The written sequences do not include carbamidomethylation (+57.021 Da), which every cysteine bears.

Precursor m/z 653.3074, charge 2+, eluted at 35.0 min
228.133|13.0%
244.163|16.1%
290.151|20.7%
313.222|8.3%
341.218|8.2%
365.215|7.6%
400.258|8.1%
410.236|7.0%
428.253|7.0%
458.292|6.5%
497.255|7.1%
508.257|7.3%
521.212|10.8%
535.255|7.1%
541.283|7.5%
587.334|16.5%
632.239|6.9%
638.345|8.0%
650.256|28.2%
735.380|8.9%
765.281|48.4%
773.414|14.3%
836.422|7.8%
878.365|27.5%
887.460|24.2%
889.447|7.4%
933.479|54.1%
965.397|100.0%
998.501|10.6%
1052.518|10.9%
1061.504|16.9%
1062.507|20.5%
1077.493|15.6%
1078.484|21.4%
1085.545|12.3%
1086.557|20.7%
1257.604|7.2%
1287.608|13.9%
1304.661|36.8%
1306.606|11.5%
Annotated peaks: {"b3": 228.13, "a4": 313.22, "b4": 341.22, "b5-H2O": 410.24, "b5": 428.25, "y4": 521.21, "y5-H2O": 632.24, "b7-H2O": 638.35, "y5": 650.26, "y6": 765.28, "y7": 878.37, "y8": 965.40, "y9": 1078.48}
Peptide candidates: {"GGLLSLDEACDR": "near certain, 99%"}
PTMs: only the fixed ones; Formula: C52H88N16O21S; Mass error: -2.2 ppm; Explained intensity: 43%; Backbone bonds with an ion: 6 of 11; Protein: CtrA inhibitory protein SciP (sciP, A0A0H3C507); Protein positions: 50-61; Protein's organism: Caulobacter vibrioides; Stretches of unproven order: G1-L3, A9-R12

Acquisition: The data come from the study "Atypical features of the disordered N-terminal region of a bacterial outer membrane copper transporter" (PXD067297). In terms of species, the sample is from Caulobacter vibrioides NA1000. The enzyme used for digestion was trypsin. Recorded on timsTOF Pro.